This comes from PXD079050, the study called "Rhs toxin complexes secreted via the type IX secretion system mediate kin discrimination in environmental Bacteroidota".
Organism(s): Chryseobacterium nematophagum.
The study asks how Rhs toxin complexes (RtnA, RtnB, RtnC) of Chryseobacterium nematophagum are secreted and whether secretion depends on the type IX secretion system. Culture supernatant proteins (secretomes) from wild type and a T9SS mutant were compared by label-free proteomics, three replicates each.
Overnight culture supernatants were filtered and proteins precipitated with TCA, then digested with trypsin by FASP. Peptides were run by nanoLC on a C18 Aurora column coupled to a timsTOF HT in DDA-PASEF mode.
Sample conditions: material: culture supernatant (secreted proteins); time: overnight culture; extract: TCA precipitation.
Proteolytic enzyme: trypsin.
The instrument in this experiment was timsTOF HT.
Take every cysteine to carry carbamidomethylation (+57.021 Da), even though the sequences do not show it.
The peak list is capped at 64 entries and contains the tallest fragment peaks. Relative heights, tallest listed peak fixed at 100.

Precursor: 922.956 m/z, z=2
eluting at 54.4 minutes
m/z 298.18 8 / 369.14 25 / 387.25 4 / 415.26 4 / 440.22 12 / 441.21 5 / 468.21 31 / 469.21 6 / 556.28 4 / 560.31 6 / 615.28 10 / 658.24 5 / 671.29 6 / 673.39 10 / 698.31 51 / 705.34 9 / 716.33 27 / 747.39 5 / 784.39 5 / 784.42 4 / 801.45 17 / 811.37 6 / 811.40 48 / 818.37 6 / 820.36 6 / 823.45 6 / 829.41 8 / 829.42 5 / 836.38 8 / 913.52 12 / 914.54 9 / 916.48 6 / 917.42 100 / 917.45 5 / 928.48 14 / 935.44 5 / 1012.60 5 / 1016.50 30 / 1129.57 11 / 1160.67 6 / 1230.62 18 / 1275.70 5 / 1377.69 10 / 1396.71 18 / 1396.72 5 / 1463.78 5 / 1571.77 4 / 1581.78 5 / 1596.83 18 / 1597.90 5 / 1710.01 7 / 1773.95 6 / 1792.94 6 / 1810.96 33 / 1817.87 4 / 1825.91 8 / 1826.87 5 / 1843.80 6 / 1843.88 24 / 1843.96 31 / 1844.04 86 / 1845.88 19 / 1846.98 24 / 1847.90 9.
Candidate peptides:
#1 [Gln->pyro-Glu]-QEQVFTLVPDNESDLK	near certain
PTMs: cyclisation to pyroglutamate on the N-terminus | Formula: C81H125N19O30 | Share of listed intensity explained: 46% | Bond coverage: 8 of 15 | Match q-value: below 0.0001 | Species: Chryseobacterium nematophagum | Order not shown by the fragments: Q1-Q3, N11-K16
Fragment annotation:
ion	m/z
b3	369.14
a4	440.22
b4	468.21
b5	615.28
int. PDNESD	658.24
b6-H2O	698.31
y6	705.34
b6	716.33
b7-H2O	811.40
y7	820.36
b7	829.41
y8	917.42
b8	928.48
y9	1016.50
y10	1129.57
y11	1230.62
y12	1377.69